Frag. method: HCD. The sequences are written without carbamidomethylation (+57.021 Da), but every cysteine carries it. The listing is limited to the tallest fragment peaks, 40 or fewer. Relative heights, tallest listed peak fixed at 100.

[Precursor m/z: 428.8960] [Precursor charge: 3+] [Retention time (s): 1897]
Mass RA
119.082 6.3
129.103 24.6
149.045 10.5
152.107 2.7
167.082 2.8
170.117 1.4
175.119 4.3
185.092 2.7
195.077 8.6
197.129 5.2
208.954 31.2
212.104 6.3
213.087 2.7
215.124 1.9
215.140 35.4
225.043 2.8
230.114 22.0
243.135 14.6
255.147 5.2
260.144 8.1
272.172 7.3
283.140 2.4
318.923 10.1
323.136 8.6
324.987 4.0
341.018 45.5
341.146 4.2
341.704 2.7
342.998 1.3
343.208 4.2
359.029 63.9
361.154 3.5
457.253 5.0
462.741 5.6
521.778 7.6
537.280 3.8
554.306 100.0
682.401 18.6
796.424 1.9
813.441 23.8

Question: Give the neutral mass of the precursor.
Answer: M = (m/z − 1.00728) × 3 = 1283.666 Da.

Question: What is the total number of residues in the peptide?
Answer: Residue count: 11.

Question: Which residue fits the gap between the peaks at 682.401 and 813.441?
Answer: The gap is 131.040, which matches methionine (M), residue mass 131.040.

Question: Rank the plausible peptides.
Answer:
* LETQMKPNAPR [0.99]

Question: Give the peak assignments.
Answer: y1 (175.119), int PN (212.104), a2 (215.140), int TQ (230.114), b2 (243.135), y2-17 (255.147), int MK (260.144), y2 (272.172), int PNA (283.140), y6^2+ (341.704), y3 (343.208), int TQM (361.154), y4 (457.253), y9^2+ (521.778), y5-17 (537.280), y5 (554.306), y6 (682.401), y7 (813.441)

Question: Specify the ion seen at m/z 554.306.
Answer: Ion: y5. m/z: 554.306. Corresponds to the last 5 residues (PNAPR), charge 1+.

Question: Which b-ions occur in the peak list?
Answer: b2.